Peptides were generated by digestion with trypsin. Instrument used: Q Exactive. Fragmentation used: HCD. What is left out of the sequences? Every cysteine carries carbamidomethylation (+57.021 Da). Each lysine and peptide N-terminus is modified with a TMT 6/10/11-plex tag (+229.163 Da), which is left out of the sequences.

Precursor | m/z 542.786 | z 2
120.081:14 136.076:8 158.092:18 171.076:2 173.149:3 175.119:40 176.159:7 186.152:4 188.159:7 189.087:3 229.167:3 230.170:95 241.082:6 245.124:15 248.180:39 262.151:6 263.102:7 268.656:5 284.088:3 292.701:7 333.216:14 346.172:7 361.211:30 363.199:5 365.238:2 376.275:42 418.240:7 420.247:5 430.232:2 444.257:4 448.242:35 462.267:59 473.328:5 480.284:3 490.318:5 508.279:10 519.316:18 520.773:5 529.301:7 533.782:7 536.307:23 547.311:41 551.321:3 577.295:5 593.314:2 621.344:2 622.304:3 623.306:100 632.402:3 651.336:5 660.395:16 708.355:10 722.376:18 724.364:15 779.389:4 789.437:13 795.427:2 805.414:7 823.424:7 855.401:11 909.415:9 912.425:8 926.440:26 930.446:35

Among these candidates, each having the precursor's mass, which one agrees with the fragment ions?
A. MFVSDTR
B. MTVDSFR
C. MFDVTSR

The answer is MFDVTSR, option C.

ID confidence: confident
Peak identities:
m/z 120.081: imm F
m/z 158.092: y1-NH3
m/z 171.076: int(TS-H2O)
m/z 175.119: y1
m/z 189.087: int(TS)
m/z 230.170: cleaved tag
m/z 245.124: y2-NH3
m/z 262.151: y2
m/z 263.102: int(FD)
m/z 333.216: a1
m/z 346.172: y3-NH3
m/z 361.211: b1
m/z 363.199: y3
m/z 444.257: y4-H2O
m/z 462.267: y4
m/z 480.284: a2
m/z 508.279: b2
m/z 533.782: p-H2O²⁺
m/z 577.295: y5
m/z 623.306: b3
m/z 722.376: b4
m/z 724.364: y6
m/z 795.427: a5
m/z 805.414: b5-H2O
m/z 823.424: b5